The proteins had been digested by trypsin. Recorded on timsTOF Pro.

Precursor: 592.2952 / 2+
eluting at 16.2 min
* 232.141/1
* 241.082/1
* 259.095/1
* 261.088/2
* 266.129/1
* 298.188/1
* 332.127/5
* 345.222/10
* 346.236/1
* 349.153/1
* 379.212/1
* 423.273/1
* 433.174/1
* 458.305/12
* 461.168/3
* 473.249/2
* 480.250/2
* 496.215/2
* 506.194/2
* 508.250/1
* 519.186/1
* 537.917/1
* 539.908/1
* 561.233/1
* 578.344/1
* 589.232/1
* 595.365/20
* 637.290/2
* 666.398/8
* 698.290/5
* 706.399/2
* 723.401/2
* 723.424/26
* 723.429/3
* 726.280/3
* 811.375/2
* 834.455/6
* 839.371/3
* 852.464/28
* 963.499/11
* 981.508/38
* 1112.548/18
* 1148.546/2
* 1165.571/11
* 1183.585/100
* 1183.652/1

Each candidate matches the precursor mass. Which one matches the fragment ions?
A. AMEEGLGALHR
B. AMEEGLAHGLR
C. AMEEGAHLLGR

Choice C, AMEEGAHLLGR. b and y ions that find a matching peak: 7 for A, 9 for B and 15 for C.

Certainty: 99%
Peaks accounted for: 232.141: y2+ +GR, 345.222: y3+ +L, 458.305: y4+ +L, 595.365: y5+ +H, 298.188: y5++, 666.398: y6+ +A, 723.424: y7+ +G, 852.464: y8+ +E, 981.508: y9+ +E, 1112.548: y10+ +M, 332.127: b3+ +AME, 461.168: b4+ +E, 589.232: b6+ +GA, 726.280: b7+ +H, 839.371: b8+ +L, 578.344: y5-NH3+, 706.399: y7-NH3+, 834.455: y8-H2O+, 963.499: y9-H2O+, 433.174: a4+, 561.233: a6+, 698.290: a7+, 811.375: a8+, 1183.585: parent+, 261.088: internal ME